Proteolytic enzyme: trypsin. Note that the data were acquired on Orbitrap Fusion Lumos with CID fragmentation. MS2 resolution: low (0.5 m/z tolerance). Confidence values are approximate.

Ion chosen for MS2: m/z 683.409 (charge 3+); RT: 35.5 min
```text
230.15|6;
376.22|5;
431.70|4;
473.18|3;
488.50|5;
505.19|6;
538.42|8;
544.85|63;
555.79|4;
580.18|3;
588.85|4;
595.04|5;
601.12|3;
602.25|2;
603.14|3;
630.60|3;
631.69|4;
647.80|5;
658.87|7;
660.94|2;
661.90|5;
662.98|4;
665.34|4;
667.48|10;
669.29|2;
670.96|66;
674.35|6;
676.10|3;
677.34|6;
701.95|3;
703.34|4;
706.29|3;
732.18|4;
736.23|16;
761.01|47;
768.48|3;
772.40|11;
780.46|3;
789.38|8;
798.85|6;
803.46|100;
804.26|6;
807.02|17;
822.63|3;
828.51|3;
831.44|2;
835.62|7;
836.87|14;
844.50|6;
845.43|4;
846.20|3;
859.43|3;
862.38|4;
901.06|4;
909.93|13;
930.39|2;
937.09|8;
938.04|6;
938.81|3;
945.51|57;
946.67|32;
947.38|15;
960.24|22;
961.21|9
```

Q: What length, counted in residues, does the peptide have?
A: Residue count: 11.

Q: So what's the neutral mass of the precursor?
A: It is 2047.205 Da, since (m/z − 1.00728) × 3 gives that value.

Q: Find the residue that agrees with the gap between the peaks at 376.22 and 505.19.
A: The residue matching the gap of 128.97 is glutamate (E), residue mass 129.04.

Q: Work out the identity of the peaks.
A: 376.22: y1, 505.19: y2, 544.85: y5++, 780.46: y9++, 960.24: b6, 772.40: b9++, 836.87: b10++, 961.21: b6 isotope

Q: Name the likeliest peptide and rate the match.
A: (+229.16)-MQNELDILK(+229.16)EK(+229.16)
Assignment confidence: very strong, 99%

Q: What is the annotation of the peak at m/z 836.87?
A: m/z 836.87 = b10++; the first 10 residues (MQNELDILKE), charge 2+.